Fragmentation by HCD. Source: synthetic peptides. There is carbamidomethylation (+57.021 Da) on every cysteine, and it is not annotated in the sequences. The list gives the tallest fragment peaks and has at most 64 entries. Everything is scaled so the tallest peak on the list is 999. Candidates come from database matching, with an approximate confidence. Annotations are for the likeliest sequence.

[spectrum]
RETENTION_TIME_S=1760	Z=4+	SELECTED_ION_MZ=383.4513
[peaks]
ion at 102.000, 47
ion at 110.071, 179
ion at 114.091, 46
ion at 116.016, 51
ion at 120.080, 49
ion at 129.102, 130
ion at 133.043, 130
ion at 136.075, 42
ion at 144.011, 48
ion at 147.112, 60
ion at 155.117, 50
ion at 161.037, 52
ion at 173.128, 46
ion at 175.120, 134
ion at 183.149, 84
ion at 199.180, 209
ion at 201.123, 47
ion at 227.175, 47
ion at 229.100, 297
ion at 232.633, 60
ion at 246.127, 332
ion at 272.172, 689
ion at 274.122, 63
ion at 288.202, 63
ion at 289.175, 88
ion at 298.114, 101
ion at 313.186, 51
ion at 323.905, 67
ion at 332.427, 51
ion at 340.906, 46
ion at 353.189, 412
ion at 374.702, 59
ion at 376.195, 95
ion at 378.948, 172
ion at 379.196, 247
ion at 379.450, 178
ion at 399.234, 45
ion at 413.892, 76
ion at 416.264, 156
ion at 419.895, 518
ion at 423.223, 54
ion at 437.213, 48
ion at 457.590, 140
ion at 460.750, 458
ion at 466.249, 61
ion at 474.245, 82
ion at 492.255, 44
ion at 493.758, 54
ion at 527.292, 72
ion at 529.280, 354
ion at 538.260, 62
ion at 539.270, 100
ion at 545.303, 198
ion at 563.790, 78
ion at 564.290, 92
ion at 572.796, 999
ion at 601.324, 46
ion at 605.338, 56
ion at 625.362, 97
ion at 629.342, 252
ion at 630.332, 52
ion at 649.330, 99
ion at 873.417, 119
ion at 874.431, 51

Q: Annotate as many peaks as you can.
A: y9²⁺ 572.796 | y2 272.172 | y10³⁺ 419.895 | y7²⁺ 460.750 | y8³⁺ 353.189 | y8²⁺ 529.280 | a2 246.127 | y10²⁺ 629.342 | parent-NH3⁴⁺ 379.196 | internal-LL-CO 199.180 | Imm-H 110.071 | parent-NH3⁴⁺ 13C 379.450 | parent-H2O⁴⁺ 378.948 | y11³⁺ 457.590 | y1 175.120 | a1 133.043 | y9-NH3²⁺ 564.290 | y9-H2O²⁺ 563.790 | b2 274.122 | internal-LS 201.123 | internal-LL 227.175 | internal-LS-CO 173.128 | y5 601.324 | Imm-Y 136.075

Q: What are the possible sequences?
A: CLLSHYRSLEPR [confident]

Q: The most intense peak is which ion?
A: The annotation at m/z 572.796 is y9²⁺, which stands for the last 9 residues (SHYRSLEPR), charge 2+.

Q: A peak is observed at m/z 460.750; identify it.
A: The signal at m/z 460.750 corresponds to y7²⁺, namely the last 7 residues (YRSLEPR), charge 2+.

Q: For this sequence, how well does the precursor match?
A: Calc. m/z 383.4516, error -0.8 ppm.

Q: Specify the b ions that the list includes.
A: b2.